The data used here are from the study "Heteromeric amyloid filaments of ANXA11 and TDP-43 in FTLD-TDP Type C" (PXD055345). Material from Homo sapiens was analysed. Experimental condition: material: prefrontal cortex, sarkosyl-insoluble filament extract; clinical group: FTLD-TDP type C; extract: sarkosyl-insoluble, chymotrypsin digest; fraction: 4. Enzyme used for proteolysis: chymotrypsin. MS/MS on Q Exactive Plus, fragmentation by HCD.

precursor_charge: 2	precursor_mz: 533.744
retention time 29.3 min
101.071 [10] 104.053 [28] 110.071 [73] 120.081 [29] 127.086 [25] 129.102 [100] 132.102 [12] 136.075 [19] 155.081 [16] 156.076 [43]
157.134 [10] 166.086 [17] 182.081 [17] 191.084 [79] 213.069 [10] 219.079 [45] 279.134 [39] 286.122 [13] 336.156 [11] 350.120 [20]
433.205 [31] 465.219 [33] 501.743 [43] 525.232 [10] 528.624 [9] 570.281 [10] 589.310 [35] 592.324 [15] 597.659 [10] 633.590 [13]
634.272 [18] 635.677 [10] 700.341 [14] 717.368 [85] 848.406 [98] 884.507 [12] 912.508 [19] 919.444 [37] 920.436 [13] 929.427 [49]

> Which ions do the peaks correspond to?
101.071: immonium Q, 104.053: immonium M, 136.075: immonium Y, 155.081: b2-CH4SO, 182.081: y1, 191.084: a2, 219.079: b2, 279.134: y2, 286.122: b3-CH4SO, 336.156: y3, 350.120: b3, 433.205: y4, 501.743: parent-CH4SO(2+), 525.232: parent-NH3(2+), 570.281: b5-CH4SO, 589.310: y5, 700.341: y6-NH3, 717.368: y6, 848.406: y7, 919.444: y8

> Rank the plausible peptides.
M[Oxidation]AMQRPGPY
Conf.: 0.99

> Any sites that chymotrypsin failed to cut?
It has none.

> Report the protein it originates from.
Heterogeneous nuclear ribonucleoprotein H (HNRNPH1, P31943), residues 202 to 210 (shared; other genes: 1).

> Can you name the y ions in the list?
y1, y2, y3, y4, y5, y6, y7 and y8.